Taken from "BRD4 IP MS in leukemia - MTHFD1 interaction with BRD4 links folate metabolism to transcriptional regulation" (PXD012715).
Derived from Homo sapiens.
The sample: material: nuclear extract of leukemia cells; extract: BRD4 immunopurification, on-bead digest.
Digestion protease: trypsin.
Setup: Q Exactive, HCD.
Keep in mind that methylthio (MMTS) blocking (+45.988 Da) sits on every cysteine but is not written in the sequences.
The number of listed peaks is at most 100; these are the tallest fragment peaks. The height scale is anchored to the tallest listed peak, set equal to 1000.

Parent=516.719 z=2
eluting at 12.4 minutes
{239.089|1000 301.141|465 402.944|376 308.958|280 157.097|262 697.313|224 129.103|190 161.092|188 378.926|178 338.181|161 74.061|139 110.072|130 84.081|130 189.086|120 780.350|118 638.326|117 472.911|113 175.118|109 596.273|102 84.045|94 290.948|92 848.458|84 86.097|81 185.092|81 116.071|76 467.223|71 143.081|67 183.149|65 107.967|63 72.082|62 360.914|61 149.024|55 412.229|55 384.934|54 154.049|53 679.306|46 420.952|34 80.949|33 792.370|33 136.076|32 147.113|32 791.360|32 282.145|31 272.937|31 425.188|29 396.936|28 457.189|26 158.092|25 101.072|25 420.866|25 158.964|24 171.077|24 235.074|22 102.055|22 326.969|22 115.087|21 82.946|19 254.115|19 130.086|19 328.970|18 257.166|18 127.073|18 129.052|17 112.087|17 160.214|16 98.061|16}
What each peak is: a1 = 74.06, imm E-18 = 84.05, imm E = 102.06, imm R-17 = 112.09, imm Y = 136.08, y1-17 = 158.09, a2 = 161.09, b2-18 = 171.08, y1 = 175.12, b2 = 189.09, y2 = 338.18, y7-18^2+ = 457.19, y3 = 467.22, y5-18 = 679.31, y5 = 697.31, y6-64 = 780.35
Potential peptides:
1) TSM[Oxidation]TEEYR - 99%
Mods: oxidation on M3; Theoretical neutral mass: 1031.4230 Da; Share of listed intensity explained: 23%; Bonds covered: 5 of 7; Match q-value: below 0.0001